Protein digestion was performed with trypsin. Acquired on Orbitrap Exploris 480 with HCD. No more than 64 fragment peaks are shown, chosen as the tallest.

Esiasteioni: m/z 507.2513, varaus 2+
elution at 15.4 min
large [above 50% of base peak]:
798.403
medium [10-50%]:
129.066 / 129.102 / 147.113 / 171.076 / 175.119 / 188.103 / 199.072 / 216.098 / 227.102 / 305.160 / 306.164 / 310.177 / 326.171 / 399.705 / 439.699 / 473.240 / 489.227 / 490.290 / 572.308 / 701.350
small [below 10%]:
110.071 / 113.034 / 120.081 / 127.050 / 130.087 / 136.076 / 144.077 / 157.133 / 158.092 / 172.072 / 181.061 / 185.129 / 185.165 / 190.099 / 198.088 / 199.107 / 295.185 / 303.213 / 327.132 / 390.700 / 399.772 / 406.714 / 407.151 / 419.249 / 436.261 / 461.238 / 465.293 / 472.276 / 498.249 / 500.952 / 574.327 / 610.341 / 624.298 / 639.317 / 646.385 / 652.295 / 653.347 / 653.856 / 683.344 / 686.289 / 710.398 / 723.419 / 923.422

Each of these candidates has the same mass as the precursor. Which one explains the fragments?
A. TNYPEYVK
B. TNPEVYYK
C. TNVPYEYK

B; TNPEVYYK.

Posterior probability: 99%
Peak annotations: 129.102: y1-H2O | 130.087: y1-NH3 | 136.076: Imm-Y | 147.113: y1 | 188.103: a2 | 198.088: b2-H2O | 199.072: b2-NH3 | 199.107: int PE-CO | 216.098: b2 | 227.102: int PE | 310.177: y2 | 326.171: int PEV | 327.132: int YY | 390.700: y6-H2O^2 | 399.705: y6^2 | 473.240: y3 | 498.249: parent-H2O^2 | 572.308: y4 | 652.295: int PEVYY | 683.344: y5-H2O | 701.350: y5 | 798.403: y6